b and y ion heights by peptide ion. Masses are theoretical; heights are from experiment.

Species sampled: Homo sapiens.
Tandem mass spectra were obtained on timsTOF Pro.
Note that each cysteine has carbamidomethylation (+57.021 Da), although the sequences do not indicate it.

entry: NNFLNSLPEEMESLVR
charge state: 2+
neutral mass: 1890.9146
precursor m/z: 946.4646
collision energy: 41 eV
#MZ | abundance | annotation
229.093 | 642 | b2+
274.187 | 669 | y2+
376.162 | 1000 | b3+
387.271 | 304 | y3+
474.303 | 236 | y4+
489.246 | 412 | b4+
603.289 | 473 | b5+
603.346 | 304 | y5+
690.321 | 439 | b6+
734.387 | 304 | y6+
803.405 | 344 | b7+
863.429 | 453 | y7+
992.472 | 196 | y8+
1089.525 | 771 | y9+
1158.543 | 372 | b10+
1202.609 | 68 | y10+
1289.641 | 162 | y11+
1403.683 | 487 | y12+
1516.768 | 291 | y13+

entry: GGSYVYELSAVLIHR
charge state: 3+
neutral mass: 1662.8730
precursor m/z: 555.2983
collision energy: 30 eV
#MZ | abundance | annotation
269.677 | 1000 | y4++
312.178 | 560 | y2+
319.211 | 702 | y5++
354.729 | 903 | y6++
365.146 | 418 | b4+
398.245 | 351 | y7++
425.262 | 836 | y3+
454.787 | 664 | y8++
519.309 | 507 | y9++
538.346 | 903 | y4+
600.840 | 679 | y10++
637.414 | 769 | y5+
708.452 | 880 | y6+
756.320 | 157 | b7+
795.484 | 634 | y7+
869.404 | 306 | b8+
908.568 | 388 | y8+
1037.610 | 358 | y9+
1200.674 | 239 | y10+

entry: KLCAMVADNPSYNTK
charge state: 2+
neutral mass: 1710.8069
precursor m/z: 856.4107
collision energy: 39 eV
#MZ | abundance | annotation
242.186 | 888 | b2+
248.160 | 93 | y2+
362.203 | 1000 | y3+
402.217 | 243 | b3+
473.254 | 327 | b4+
525.267 | 402 | y4+
604.295 | 598 | b5+
612.299 | 664 | y5+
703.363 | 523 | b6+
709.352 | 570 | y6+
774.400 | 93 | b7+
823.394 | 393 | y7+
889.427 | 682 | b8+
938.421 | 458 | y8+
1003.470 | 215 | b9+
1009.458 | 477 | y9+
1108.527 | 421 | y10+
1187.555 | 103 | b11+
1239.567 | 103 | y11+
1310.604 | 271 | y12+
1350.618 | 103 | b12+
1464.661 | 224 | b13+
1565.709 | 383 | b14+
1583.719 | 383 | y14+

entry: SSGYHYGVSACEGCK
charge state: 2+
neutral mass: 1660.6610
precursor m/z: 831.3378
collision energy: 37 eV
#MZ | abundance | annotation
307.143 | 500 | y2+
364.165 | 950 | y3+
395.156 | 583 | b4+
493.208 | 1000 | y4+
532.215 | 750 | b5+
653.238 | 375 | y5+
695.278 | 842 | b6+
724.275 | 517 | y6+
752.300 | 492 | b7+
811.307 | 558 | y7+
851.368 | 275 | b8+
910.376 | 325 | y8+
938.400 | 358 | b9+
967.397 | 375 | y9+
1009.437 | 225 | b10+
1130.460 | 525 | y10+
1169.468 | 450 | b11+
1267.519 | 92 | y11+
1298.511 | 83 | b12+

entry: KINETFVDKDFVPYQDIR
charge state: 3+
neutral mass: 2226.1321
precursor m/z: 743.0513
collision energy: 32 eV
#MZ | abundance | annotation
288.203 | 486 | y2+
356.229 | 393 | b3+
531.289 | 215 | y4+
595.806 | 664 | b10++
640.835 | 439 | y10++
669.340 | 888 | b11++
694.352 | 252 | y5+
698.349 | 467 | y11++
718.875 | 935 | b12++
791.405 | 944 | y6+
832.456 | 458 | b7+
890.473 | 486 | y7+
936.462 | 1000 | y15++
947.483 | 234 | b8+
970.475 | 514 | b16++
993.484 | 589 | y16++
1027.017 | 196 | b17++
1037.542 | 458 | y8+
1050.026 | 841 | y17++
1152.568 | 234 | y9+
1436.742 | 486 | b12+

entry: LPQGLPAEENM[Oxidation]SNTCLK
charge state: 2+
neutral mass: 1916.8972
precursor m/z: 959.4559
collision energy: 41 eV
#MZ | abundance | annotation
339.203 | 225 | b3+
396.224 | 383 | b4+
420.228 | 64 | y3+
509.308 | 1000 | b5+
521.275 | 125 | y4+
606.361 | 161 | b6+
635.318 | 133 | y5+
677.398 | 164 | b7+
806.441 | 83 | b8+
869.386 | 214 | y7+
935.483 | 28 | b9+
983.428 | 58 | y8+
1112.471 | 111 | y9+
1196.562 | 156 | b11+
1241.514 | 136 | y10+
1312.551 | 31 | y11+
1409.604 | 147 | y12+
1579.709 | 100 | y14+

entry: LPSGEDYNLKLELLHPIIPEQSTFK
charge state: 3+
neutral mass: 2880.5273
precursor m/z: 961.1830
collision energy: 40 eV
#MZ | abundance | annotation
294.181 | 331 | y2+
298.176 | 460 | b3+
395.229 | 823 | y3+
475.253 | 371 | y8++
482.261 | 686 | y4+
484.240 | 564 | b5+
580.322 | 831 | y10++
599.267 | 234 | b6+
610.320 | 492 | y5+
615.822 | 484 | b11++
648.851 | 589 | y11++
680.343 | 379 | b12++
736.885 | 581 | b13++
761.935 | 726 | y13++
762.330 | 250 | b7+
793.427 | 395 | b14++
826.456 | 541 | y14++
836.415 | 702 | y7+
861.957 | 1000 | b15++
876.373 | 194 | b8+
910.483 | 355 | b16++
947.046 | 395 | y16++
949.499 | 564 | y8+
967.025 | 613 | b17++
989.457 | 242 | b9+
1003.588 | 202 | y17++
1023.567 | 693 | b18++
1060.609 | 290 | y18++
1062.583 | 403 | y9+
1136.615 | 573 | b20++
1142.141 | 339 | y19++
1159.636 | 669 | y10+
1199.654 | 323 | y20++
1200.644 | 387 | b21++
1294.684 | 323 | b23++
1296.695 | 218 | y11+
1336.203 | 218 | y23++
1384.729 | 379 | y24++
1472.763 | 81 | b13+

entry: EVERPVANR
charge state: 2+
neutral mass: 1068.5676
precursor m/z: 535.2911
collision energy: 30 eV
#MZ | abundance | annotation
358.161 | 403 | b3+
360.199 | 180 | y3+
459.267 | 34 | y4+
514.262 | 281 | b4+
556.320 | 1000 | y5+
611.315 | 186 | b5+
710.383 | 329 | b6+
781.420 | 166 | b7+
841.464 | 85 | y7+
895.463 | 298 | b8+

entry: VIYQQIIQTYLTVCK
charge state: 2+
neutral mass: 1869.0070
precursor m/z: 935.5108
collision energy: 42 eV
#MZ | abundance | annotation
307.143 | 293 | y2+
376.223 | 596 | b3+
406.212 | 485 | y3+
504.282 | 919 | b4+
507.260 | 556 | y4+
620.344 | 354 | y5+
632.340 | 909 | b5+
745.424 | 778 | b6+
783.407 | 515 | y6+
858.508 | 374 | b7+
884.455 | 1000 | y7+
986.567 | 111 | b8+
1012.513 | 636 | y8+
1125.597 | 939 | y9+
1238.681 | 273 | y10+
1250.678 | 485 | b10+
1366.740 | 222 | y11+

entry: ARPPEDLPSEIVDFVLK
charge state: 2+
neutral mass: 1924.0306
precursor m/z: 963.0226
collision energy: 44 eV
#MZ | abundance | annotation
228.146 | 629 | b2+
260.197 | 1000 | y2+
359.265 | 654 | y3+
506.334 | 506 | y4+
551.294 | 148 | b5+
621.361 | 778 | y5+
666.321 | 444 | b6+
720.429 | 444 | y6+
779.405 | 667 | b7+
962.556 | 148 | y8+
963.489 | 605 | b9+
1092.532 | 642 | b10+
1205.616 | 469 | b11+
1259.725 | 654 | y11+
1419.711 | 654 | b13+

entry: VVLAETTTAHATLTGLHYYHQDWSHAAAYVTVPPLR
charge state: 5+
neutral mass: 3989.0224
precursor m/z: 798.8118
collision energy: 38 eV
#MZ | abundance | annotation
312.228 | 266 | b3+
482.309 | 1000 | y4+
581.377 | 153 | y5+
647.867 | 333 | y12++
682.425 | 441 | y6+
781.493 | 446 | y7+
1015.594 | 356 | y9+
1022.031 | 254 | b19++
1023.547 | 56 | b10+
1056.026 | 333 | y18++
1090.560 | 226 | b20++
1291.140 | 254 | y22++
1341.664 | 384 | y23++

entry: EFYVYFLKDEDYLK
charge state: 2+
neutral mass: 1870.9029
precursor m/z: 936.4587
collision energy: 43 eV
#MZ | abundance | annotation
277.118 | 651 | b2+
423.260 | 920 | y3+
440.182 | 1000 | b3+
538.287 | 810 | y4+
539.250 | 905 | b4+
667.330 | 476 | y5+
702.313 | 778 | b5+
849.382 | 619 | b6+
910.452 | 603 | y7+
1023.536 | 603 | y8+
1170.604 | 159 | y9+
1333.667 | 778 | y10+
1334.630 | 968 | b10+

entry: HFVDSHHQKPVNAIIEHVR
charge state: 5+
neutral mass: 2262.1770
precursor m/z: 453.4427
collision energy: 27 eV
#MZ | abundance | annotation
274.187 | 525 | y2+
285.135 | 562 | b2+
327.190 | 292 | y5++
362.164 | 80 | b6++
383.732 | 252 | y6++
384.203 | 90 | b3+
411.246 | 771 | y3+
494.723 | 389 | b8++
499.230 | 302 | b4+
540.289 | 791 | y4+
558.770 | 256 | b9++
586.262 | 409 | b5+
607.297 | 103 | b10++
638.380 | 146 | y11++
653.373 | 1000 | y5+
656.831 | 196 | b11++
723.321 | 379 | b6+
749.371 | 239 | b13++
766.457 | 266 | y6+
837.494 | 143 | y7+
860.380 | 163 | b7+
951.537 | 183 | y8+
1063.566 | 213 | y18++
1213.586 | 70 | b10+